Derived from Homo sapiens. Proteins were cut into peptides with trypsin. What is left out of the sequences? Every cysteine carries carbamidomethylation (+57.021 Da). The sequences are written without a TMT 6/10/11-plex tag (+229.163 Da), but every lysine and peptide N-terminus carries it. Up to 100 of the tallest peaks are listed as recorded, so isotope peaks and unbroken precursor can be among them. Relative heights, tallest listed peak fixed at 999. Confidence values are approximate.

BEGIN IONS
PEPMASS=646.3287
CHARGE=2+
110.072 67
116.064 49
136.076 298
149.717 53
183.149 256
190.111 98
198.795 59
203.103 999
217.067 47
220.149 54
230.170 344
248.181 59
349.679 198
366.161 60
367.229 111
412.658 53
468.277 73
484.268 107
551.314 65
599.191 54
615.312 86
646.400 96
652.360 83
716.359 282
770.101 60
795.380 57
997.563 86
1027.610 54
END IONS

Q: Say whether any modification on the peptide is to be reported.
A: Yes (oxidation on M3).

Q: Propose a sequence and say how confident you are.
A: HTM[Oxidation]TPIYPS
Posterior probability: 0.99
Close rivals: nothing close

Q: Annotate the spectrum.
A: 110.072 is Imm-H, 136.076 is Imm-Y, 203.103 is y2, 230.170 is cleaved tag, 349.679 is b4-H2O++, 367.229 is b1, 468.277 is b2, 551.314 is b3-CH4SO, 615.312 is b3, 652.360 is b4-CH4SO, 716.359 is b4

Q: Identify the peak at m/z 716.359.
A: It is b4 at m/z 716.359: the first 4 residues (HTMT), charge 1+.

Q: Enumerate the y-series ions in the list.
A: y2.

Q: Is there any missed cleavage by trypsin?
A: No, none.